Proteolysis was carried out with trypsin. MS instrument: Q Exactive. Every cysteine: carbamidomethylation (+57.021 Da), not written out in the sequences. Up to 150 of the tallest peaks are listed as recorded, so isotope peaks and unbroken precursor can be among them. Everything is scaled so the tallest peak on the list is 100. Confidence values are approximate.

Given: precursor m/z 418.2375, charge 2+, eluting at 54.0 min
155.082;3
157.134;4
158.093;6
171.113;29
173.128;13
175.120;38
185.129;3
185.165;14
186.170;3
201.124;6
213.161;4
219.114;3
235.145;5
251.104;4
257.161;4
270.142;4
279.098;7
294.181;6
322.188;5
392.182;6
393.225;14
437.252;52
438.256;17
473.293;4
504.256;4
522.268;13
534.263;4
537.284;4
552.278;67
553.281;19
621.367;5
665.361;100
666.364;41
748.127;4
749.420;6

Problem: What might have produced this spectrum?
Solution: AVIDYVR
Reliability: 90%

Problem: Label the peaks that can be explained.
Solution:
| m/z | ion |
|---|---|
| 175.120 | y1 +R |
| 437.252 | y3 +YV |
| 552.278 | y4 +D |
| 665.361 | y5 +I |
| 171.113 | b2 +AV |
| 158.093 | y1-NH3 |
| 257.161 | y2-NH3 |
| 534.263 | y4-H2O |
| 185.165 | internal VI-CO |
| 213.161 | internal VI |
| 251.104 | internal DY-CO |
| 279.098 | internal DY |
| 392.182 | internal IDY |
| 186.170 | internal VI-CO isotope |
| 438.256 | y3 isotope |
| 553.281 | y4 isotope |
| 666.364 | y5 isotope |

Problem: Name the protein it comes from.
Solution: Dehydrogenase E1 component domain-containing protein (THAPSDRAFT_16169, B8C5Q0, Thalassiosira pseudonana), residues 240 to 246.

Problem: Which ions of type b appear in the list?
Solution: b2.

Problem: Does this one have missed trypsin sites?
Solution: The peptide contains none.

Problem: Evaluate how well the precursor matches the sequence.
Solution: That is an error of +0.6 ppm, since the calculated m/z is 418.2373.